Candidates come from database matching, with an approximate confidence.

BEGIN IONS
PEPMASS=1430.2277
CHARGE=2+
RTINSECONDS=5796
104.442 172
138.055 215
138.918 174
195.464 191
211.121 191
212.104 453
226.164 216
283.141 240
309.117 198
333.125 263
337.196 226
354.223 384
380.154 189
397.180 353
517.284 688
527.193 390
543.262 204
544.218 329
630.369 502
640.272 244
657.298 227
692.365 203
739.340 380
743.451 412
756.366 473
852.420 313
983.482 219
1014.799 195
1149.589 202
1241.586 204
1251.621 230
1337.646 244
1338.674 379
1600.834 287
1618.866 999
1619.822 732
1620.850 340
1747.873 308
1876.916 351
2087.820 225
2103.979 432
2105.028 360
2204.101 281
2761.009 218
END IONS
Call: NPNAM[+15.9949]LVNLEEPLASTYQDILYQAK[+8.0142], 99%
PTMs: oxidation on M5 and a heavy SILAC label on K25
Elemental formula: C120[13C]6H199N29[15N]2O42S
Precursor mass error: +5.5 ppm
Explained intensity: 64%
Protein: Ras GTPase-activating-like protein IQGAP1 (IQGAP1, P46940)
Protein positions: 242-266
Residues the ladder does not order: N1-P2, N3-A4, N8-L9, P12-T16, Y17-D19, A24-K25
Explained peaks: 212.104 [b2], 226.164 [y2], 283.141 [internal PNA], 309.117 [b3-NH3], 337.196 [y3-NH3], 354.223 [y3], 380.154 [b4-NH3], 397.180 [b4], 517.284 [y4], 527.193 [b5-NH3], 544.218 [b5], 630.369 [y5], 640.272 [b6-NH3], 657.298 [b6], 692.365 [b7-CH4SO], 739.340 [b7-NH3], 743.451 [y6], 756.366 [b7], 852.420 [b8-H2O], 983.482 [b9], 1149.589 [y9], 1241.586 [b11], 1600.834 [y14-H2O], 1618.866 [y14], 1747.873 [y15], 1876.916 [y16]

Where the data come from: The sample was taken from Homo sapiens. The proteins had been digested by trypsin. The mass spectrometer used was Q Exactive, with HCD as the fragmentation method.